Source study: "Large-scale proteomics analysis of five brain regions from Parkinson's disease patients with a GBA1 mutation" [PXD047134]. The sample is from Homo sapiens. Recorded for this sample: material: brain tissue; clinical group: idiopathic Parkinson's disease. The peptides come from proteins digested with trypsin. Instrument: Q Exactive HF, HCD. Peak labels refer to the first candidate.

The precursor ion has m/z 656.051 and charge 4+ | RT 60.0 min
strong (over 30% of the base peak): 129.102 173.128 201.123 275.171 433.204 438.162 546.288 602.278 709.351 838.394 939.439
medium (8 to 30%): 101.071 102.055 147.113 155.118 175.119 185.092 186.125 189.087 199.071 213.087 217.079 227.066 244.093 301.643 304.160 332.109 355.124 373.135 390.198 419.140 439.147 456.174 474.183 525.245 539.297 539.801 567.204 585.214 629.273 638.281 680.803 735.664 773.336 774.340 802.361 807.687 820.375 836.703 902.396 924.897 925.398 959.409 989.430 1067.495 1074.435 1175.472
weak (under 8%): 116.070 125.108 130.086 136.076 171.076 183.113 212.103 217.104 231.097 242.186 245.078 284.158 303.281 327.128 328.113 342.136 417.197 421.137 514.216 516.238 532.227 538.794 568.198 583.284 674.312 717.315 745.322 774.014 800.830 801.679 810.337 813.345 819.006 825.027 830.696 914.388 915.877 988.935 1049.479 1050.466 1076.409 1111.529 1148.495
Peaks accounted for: 147.113 y1 +K, 275.171 y3 +GA, 390.198 y4 +D, 602.278 y6 +PD, 301.643 y6^2, 773.336 y8 +GN, 902.396 y9 +E, 959.409 y10 +G, 1074.435 y11 +D, 1175.472 y12 +T, 680.803 y14^2 +GK, 745.322 y15^2 +E, 924.897 y18^2 +TEE, 988.935 y19^2 +K, 735.664 y21^3 +DL, 774.014 y22^3 +D, 807.687 y23^3 +T, 836.703 y24^3 +S, 201.123 b2 +LS, 417.197 b4 +TD, 532.227 b5 +D, 129.102 y1-H2O, 130.086 y1-NH3, 800.830 y16-H2O^2, 915.877 y18-H2O^2, 183.113 b2-H2O, 284.158 b3-H2O, 514.216 b5-H2O, 1050.466 b20-NH3^2, 173.128 a2, 244.093 internal GEG, 327.128 internal NPD, 328.113 internal PDD, 332.109 internal TDD, 419.140 internal STDD, 456.174 internal PDDGA, 102.055 imm. E, 925.398 y18^2 13C, 989.430 y19^2 13C
Peptide call: LSTDDLKTEEEGKTDGEGNPDDGAK
Estimated probability: 0.99
Runners-up: none
PTMs: none | Elemental formula: C105H169N29O49 | Theoretical neutral mass: 2620.1624 Da | Explained intensity: 43% | Backbone bonds with an ion: 18 of 24 | Source protein: Sodium channel regulatory subunit beta-2 (SCN2B, O60939) | Taxon: Homo sapiens | Measured neutral mass: 2620.175 Da
Likely co-fragmented peptide: EDQTEYLEER (2+, m/z 656.29): 175.119 y1, 245.078 b2, 304.160 y2, 373.135 b3, 433.204 y3, 474.183 b4, 546.288 y4, 709.351 y5, 838.394 y6, 939.439 y7, 1067.495 y8